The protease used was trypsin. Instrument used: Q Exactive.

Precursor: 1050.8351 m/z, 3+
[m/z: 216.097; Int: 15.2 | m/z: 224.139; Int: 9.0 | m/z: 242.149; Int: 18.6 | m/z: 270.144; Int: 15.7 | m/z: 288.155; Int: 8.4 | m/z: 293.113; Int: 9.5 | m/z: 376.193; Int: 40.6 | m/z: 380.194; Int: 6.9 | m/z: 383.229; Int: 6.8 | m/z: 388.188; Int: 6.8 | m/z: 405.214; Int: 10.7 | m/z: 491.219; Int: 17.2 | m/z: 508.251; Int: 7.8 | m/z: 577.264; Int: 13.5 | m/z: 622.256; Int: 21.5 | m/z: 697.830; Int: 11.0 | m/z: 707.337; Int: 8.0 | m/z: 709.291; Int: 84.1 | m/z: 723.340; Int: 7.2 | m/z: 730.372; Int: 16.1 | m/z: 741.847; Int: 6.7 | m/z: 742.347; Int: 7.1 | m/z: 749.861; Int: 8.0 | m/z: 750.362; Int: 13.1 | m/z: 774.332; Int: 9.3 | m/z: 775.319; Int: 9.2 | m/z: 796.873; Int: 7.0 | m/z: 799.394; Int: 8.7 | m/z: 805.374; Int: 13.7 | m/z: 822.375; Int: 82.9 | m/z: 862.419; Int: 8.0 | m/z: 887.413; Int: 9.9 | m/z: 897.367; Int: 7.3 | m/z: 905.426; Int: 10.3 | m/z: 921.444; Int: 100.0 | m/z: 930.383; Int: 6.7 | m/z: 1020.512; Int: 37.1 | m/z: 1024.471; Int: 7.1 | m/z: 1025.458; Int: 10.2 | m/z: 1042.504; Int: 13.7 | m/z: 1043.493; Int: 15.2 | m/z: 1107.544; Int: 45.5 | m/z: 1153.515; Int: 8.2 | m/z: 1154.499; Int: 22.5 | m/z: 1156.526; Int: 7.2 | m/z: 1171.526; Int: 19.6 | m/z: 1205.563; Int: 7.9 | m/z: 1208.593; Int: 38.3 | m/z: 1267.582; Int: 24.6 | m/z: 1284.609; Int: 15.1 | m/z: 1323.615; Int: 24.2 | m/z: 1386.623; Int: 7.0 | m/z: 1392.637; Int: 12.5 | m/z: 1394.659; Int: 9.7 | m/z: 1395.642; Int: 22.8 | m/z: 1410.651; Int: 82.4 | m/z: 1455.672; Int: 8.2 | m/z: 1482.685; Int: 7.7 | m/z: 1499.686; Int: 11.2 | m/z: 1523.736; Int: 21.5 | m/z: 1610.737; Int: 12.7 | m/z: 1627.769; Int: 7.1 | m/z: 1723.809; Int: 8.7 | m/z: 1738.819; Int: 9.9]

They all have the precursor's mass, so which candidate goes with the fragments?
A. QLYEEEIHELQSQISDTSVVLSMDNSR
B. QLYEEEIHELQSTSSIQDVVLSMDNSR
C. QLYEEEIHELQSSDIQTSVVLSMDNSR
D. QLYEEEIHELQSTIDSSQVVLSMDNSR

Select A (QLYEEEIHELQSQISDTSVVLSMDNSR).

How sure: almost certain
Assignments:
216.097	int QS
224.139	b2-H2O
242.149	b2
270.144	int TSV-H2O
288.155	int TSV
293.113	int YE
376.193	y3
380.194	int EIH
388.188	b3-NH3
405.214	b3
491.219	y4
508.251	int HELQ
577.264	b9-H2O²⁺
622.256	y5
697.830	b11-H2O²⁺
709.291	y6
741.847	b12-NH3²⁺
742.347	b12-NH3²⁺ M+1
750.362	b12²⁺
774.332	b6-H2O
775.319	b6-NH3
805.374	b13-H2O²⁺
822.375	y7
862.419	b14-NH3²⁺
887.413	b7-H2O
905.426	b7
921.444	y8
1020.512	y9
1024.471	b8-H2O
1025.458	b8-NH3
1107.544	y10
1153.515	b9-H2O
1154.499	b9-NH3
1171.526	b9
1208.593	y11
1267.582	b10-NH3
1284.609	b10
1323.615	y12
1392.637	y13-H2O
1394.659	b11-H2O
1395.642	b11-NH3
1410.651	y13
1482.685	b12-NH3
1499.686	b12
1523.736	y14
1610.737	b13-NH3
1627.769	b13
1723.809	b14-NH3
1738.819	y16